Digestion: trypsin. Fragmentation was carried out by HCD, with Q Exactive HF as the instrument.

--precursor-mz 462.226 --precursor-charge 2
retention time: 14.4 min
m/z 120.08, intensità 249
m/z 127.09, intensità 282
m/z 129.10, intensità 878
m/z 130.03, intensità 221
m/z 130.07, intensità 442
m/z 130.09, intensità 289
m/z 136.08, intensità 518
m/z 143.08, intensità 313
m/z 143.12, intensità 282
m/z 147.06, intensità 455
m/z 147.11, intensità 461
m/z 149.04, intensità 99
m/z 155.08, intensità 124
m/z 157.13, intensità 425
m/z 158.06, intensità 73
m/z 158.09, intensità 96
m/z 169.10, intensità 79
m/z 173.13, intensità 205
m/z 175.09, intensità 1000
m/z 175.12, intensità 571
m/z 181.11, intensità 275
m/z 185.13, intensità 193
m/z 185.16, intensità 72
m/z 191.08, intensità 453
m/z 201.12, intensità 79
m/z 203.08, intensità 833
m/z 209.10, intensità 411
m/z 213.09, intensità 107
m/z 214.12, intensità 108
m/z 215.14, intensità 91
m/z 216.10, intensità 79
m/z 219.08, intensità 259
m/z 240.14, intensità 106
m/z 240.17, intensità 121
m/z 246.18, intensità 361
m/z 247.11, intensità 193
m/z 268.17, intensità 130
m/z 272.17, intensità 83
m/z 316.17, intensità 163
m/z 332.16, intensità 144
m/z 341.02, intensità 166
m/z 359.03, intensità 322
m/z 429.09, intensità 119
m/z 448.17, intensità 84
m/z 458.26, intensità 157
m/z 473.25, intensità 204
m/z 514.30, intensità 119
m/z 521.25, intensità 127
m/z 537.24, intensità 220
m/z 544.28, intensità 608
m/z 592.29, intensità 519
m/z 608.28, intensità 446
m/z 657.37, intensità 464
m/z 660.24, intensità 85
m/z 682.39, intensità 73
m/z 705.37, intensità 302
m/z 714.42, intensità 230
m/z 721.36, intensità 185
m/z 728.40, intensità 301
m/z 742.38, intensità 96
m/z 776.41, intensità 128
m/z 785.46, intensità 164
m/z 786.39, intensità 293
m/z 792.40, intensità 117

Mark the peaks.
- y1, 175.12
- y4, 521.25
- y5, 592.29
- y6, 705.37
- y7, 776.41
- b2, 219.08
- b3, 332.16
- y1-NH3, 158.09
- b2-CH4SO, 155.08
- b3-CH4SO, 268.17
- a2, 191.08

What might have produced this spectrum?
M[Oxidation]AIANTMR - 90%; or MAIANTM[Oxidation]R - 10%

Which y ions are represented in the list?
y1, y4, y5, y6 and y7.

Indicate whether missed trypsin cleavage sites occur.
Zero.

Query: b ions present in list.
b2 and b3.